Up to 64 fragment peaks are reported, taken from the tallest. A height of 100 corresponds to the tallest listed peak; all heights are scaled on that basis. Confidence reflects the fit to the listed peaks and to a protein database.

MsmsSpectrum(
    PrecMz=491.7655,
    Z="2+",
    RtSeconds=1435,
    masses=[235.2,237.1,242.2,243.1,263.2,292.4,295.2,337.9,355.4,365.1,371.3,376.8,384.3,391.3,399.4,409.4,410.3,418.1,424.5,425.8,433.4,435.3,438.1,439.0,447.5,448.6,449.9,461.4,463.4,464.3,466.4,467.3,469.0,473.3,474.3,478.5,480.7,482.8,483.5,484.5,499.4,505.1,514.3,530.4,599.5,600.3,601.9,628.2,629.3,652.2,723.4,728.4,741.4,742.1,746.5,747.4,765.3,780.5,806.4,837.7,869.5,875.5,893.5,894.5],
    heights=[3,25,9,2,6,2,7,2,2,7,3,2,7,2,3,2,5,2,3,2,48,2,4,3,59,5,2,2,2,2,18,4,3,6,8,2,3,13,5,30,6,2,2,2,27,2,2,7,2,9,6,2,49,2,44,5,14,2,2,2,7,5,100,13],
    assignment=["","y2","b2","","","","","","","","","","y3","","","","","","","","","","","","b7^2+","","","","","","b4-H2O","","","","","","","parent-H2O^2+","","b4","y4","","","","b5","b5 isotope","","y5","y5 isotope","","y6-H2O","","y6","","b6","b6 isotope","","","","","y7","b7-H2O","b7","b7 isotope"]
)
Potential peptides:
#1 LKLEDFFA: very strong
Formula: C48H71N9O13
Calculated monoisotopic mass: 981.5171 Da
Precursor mass error: -0.7 ppm
Explained intensity: 69%
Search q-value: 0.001
Termini: one end was not made by the enzyme
Order taken from the database: none

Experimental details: The material is from Homo sapiens. The sample: strain: HEK293T; material: Flag-immunopurified G6PD from cells; genotype: G6PD site-specific acetyl-lysine K432; extract: in-gel trypsin digest of G6PD band. Cleavage enzyme: trypsin. Fragment spectra were generated by CID and measured on LTQ Orbitrap. Fragment masses are of low resolution, good to about 0.5 m/z.